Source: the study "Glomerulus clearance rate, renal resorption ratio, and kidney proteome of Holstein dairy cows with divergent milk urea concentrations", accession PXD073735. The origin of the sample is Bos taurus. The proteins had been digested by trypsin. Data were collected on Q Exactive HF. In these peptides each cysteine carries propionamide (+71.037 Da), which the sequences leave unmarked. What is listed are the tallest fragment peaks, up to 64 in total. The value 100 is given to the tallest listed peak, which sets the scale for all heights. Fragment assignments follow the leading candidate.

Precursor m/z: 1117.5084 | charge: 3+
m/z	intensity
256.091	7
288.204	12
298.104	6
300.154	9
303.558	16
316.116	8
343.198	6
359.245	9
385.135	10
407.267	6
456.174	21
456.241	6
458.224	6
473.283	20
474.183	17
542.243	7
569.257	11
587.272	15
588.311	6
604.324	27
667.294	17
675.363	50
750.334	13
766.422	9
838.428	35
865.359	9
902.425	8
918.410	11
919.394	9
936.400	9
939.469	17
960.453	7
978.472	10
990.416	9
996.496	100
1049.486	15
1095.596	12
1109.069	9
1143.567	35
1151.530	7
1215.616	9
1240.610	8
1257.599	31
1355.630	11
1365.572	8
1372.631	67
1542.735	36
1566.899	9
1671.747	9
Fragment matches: y2 +LR 288.204; y3 +A 359.245; y4 +N 473.283; y5 +M 604.324; y6 +A 675.363; y7 +Y 838.428; y8 +T 939.469; y9 +G 996.496; y10 +F 1143.567; y11 +N 1257.599; y12 +D 1372.631; y14 +GI 1542.735; y21^2 1151.530; b5 474.183; b6 +L 587.272; b7 +Y 750.334; b8 +D 865.359; b9 +A 936.400; b10 +I 1049.486; y9-18 978.472; y12-17 1355.630; b4-18 385.135; b5-18 456.174; b6-18 569.257; internal-EEG-18 298.104; internal-DAI 300.154; internal-EEG 316.116; internal-SAAL 343.198
Proposed peptides: {"EDSAALYDAIMNAGQEEGIDNFGTYAMNALR": "very strong, 98%"}
PTMs: none
Precursor error: +5.0 ppm
Matched intensity: 77%
Source protein: Dimethylglycine dehydrogenase (DMGDH, F1MDJ6)
Location: 689-719
Measured neutral mass: 3349.503 Da
Order taken from the database: E1-A5, M11-E17, G18-I19, L30-R31